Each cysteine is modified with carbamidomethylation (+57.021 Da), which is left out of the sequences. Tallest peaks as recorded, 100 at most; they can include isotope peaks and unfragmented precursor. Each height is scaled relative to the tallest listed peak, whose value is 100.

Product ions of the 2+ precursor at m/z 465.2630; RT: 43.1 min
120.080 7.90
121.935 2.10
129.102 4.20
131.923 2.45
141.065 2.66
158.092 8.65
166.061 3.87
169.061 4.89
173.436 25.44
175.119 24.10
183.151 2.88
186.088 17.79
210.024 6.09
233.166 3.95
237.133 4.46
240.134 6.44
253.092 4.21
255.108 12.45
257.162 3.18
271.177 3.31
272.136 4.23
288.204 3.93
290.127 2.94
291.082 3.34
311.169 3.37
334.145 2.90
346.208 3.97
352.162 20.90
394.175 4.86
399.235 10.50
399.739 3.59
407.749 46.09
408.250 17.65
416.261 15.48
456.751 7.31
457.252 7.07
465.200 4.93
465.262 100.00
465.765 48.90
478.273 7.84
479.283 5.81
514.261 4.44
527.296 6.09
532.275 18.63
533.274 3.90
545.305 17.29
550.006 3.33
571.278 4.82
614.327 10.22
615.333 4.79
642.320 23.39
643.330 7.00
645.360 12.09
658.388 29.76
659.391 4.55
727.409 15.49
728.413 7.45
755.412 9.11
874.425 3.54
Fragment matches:
- p++, 465.262
- p++ isotope, 465.765
- y7++, 407.749
- y6+, 658.388
- y1+, 175.119
- b6+, 642.320
- y7++ isotope, 408.250
- y5+, 545.305
- a7+, 727.409
- y4+, 416.261
- b2-NH3+, 255.108
- y4-NH3+, 399.235
- a6+, 614.327
- b7+, 755.412
- y1-NH3+, 158.092
- a7+ isotope, 728.413
- p-NH3++, 456.751
- p-NH3++ isotope, 457.252
- y5-H2O+, 527.296
- b5+, 571.278
- a6+ isotope, 615.333
- y6+ isotope, 659.391
- b4+, 514.261
- b2+, 272.136
- y2+, 288.204
- y2-NH3+, 271.177
Ranked matches: {"DRLEGAIR": 0.99}
Formula: C38H68N14O13; Theoretical neutral mass: 928.5090 Da; Precursor error: +2.6 ppm; Intensity explained: 67%; Bond coverage: 7 of 7; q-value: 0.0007; Protein: HAUS augmin-like complex subunit 4 (Haus4, Q8BFT2); Residues whose order the peaks leave open: none

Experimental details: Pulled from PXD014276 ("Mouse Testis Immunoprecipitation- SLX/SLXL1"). Sampled organism(s): Mus musculus. Recorded for this sample: material: testis lysate; treatment: SLX/SLXL1 antibody immunoprecipitation. Digest: trypsin. Frag. method: HCD.